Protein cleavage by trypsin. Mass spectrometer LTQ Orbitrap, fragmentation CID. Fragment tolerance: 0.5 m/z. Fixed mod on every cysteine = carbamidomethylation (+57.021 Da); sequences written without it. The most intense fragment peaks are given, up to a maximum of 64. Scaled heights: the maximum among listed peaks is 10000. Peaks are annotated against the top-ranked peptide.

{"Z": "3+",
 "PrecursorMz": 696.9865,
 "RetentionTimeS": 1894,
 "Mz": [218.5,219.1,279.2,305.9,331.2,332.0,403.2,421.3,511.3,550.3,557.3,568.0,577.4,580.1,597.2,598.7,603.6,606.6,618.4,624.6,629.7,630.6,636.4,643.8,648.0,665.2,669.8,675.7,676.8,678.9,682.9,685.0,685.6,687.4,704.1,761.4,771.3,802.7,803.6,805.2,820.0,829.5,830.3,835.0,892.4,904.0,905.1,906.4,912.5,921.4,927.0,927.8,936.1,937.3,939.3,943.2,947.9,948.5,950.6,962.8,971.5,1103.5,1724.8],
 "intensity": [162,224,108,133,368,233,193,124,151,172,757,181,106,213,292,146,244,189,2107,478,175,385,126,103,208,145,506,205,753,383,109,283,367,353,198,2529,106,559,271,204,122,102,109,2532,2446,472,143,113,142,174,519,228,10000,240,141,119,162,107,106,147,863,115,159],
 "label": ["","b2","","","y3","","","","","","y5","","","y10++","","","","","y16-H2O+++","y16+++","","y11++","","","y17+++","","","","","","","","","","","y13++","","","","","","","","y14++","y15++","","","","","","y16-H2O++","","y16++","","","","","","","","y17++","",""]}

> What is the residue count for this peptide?
The peptide is 18 residues long.

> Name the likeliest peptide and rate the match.
FASDFDM[Oxidation]THAM[Oxidation]FVPEIAK
How sure: very high

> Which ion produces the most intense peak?
The annotation at m/z 936.1 is y16++, which stands for the last 16 residues (SDFDMTHAMFVPEIAK), charge 2+.